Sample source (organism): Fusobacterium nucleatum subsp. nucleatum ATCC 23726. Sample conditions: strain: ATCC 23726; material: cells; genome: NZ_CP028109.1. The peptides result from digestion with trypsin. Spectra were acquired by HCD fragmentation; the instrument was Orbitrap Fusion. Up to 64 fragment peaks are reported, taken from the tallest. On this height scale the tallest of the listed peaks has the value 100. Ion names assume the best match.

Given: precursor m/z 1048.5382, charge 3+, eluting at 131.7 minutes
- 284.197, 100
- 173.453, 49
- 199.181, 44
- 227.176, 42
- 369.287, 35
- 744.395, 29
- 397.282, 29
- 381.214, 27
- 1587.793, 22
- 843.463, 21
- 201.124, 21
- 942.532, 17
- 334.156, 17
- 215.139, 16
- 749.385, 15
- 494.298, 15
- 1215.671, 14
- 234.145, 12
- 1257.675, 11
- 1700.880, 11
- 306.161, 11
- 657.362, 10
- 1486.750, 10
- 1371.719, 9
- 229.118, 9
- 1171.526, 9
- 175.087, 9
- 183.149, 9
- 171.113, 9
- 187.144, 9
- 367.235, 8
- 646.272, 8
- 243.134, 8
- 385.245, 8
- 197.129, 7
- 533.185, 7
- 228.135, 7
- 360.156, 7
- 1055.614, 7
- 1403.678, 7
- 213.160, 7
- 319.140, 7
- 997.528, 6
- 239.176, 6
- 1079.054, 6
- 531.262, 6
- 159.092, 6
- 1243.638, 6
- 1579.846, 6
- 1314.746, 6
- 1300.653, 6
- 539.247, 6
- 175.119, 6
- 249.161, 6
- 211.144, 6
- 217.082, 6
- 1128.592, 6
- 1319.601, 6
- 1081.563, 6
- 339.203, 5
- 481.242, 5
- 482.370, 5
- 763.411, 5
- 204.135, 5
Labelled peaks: 159.092 imm W; 175.119 y1; 319.140 b3; 763.411 y7
Top hit: GFNILNTEVYGGPILSTWFDRPLSFSGR (tentative)
Apparently also in the isolation window: LIGIITDNSDIVVSYIFSK [z=2] - 227.176 b2; 234.145 y2; 284.197 b3; 381.214 y3; 397.282 b4; 494.298 y4; 657.362 y5; 744.395 y6; 843.463 y7; 942.532 y8; 1055.614 y9; 1257.675 y11; 1371.719 y12; 1486.750 y13; 1587.793 y14; 1700.880 y15